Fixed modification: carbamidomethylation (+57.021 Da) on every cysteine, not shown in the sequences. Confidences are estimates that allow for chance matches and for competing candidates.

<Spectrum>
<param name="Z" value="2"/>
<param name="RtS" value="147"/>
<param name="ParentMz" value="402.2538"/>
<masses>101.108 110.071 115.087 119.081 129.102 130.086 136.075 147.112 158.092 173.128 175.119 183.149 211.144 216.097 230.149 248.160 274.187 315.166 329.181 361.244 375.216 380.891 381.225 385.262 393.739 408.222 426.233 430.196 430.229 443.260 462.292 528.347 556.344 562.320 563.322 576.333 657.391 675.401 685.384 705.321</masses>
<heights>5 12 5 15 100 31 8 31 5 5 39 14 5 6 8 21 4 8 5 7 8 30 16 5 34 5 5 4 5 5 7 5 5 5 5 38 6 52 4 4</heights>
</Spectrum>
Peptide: KVNTLTK (confidence 99%)
Modifications: none
Theoretical neutral mass: 802.4913 Da
Error: +2.2 ppm
Cleavages seen: 6 of 6
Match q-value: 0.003
Specificity: one end was not made by the enzyme
Order taken from the database: none
Fragment ions: 129.102 y(1)-H2O, 675.401 y(6), 576.333 y(5), 393.739 parent-NH3++, 130.086 y(1)-NH3, 147.112 y(1), 248.160 y(2), 315.166 int(VNT), 230.149 y(2)-H2O, 462.292 y(4), 361.244 y(3), 216.097 int(NT), 657.391 b(6), 101.108 a(1), 426.233 b(4)-NH3, 556.344 b(5), 528.347 a(5), 430.229 int(NTLT), 211.144 b(2)-NH3, 443.260 b(4), 329.181 int(NTL)

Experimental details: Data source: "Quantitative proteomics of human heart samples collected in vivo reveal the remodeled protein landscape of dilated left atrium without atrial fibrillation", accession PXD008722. Species: Homo sapiens. Recorded for this sample: material: right atrium biopsy; clinical group: mitral valve regurgitation; fraction: 3. Cleaved with trypsin. Which instrument and fragmentation? Q Exactive and HCD.